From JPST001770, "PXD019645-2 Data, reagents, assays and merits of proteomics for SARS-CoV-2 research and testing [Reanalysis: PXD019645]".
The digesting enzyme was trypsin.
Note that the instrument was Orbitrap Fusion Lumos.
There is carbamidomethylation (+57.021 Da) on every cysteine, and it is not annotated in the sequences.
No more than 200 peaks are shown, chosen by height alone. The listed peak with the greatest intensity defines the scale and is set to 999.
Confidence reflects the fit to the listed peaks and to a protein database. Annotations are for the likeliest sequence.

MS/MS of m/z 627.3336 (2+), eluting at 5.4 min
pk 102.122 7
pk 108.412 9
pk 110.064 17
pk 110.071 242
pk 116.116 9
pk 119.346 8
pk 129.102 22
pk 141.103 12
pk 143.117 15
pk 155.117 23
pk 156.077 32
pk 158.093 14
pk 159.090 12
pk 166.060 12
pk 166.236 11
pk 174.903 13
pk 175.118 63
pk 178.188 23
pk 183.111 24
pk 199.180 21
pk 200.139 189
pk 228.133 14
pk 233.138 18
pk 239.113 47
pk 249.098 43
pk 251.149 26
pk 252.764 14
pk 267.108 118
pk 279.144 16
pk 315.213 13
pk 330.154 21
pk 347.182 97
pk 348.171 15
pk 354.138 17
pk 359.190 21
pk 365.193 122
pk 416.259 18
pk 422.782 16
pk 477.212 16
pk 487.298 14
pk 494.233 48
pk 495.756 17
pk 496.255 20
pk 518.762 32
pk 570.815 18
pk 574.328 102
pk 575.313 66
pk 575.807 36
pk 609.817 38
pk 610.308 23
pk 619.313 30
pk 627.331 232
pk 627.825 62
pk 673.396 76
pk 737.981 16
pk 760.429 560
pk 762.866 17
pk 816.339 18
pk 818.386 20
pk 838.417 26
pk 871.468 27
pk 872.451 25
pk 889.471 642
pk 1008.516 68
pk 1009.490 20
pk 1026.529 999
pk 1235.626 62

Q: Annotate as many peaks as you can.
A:
* 175.118 = y1
* 416.259 = y3
* 487.298 = y4
* 574.328 = y5
* 673.396 = y6
* 760.429 = y7
* 889.471 = y8
* 1026.529 = y9
* 228.133 = b2
* 365.193 = b3
* 494.233 = b4
* 158.093 = y1-NH3
* 871.468 = y8-H2O
* 872.451 = y8-NH3
* 1008.516 = y9-H2O
* 347.182 = b3-H2O
* 477.212 = b4-NH3
* 200.139 = a2
* 627.331 = precursor²⁺
* 239.113 = internal-HE-CO
* 249.098 = internal-HE-H2O
* 251.149 = internal-IH
* 267.108 = internal-HE
* 354.138 = internal-HES
* 110.071 = immonium H

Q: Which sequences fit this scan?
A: NIHESVSAQIR (prob. 0.99)

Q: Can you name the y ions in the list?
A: y1, y3, y4, y5, y6, y7, y8 and y9.

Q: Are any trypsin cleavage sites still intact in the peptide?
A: There are none.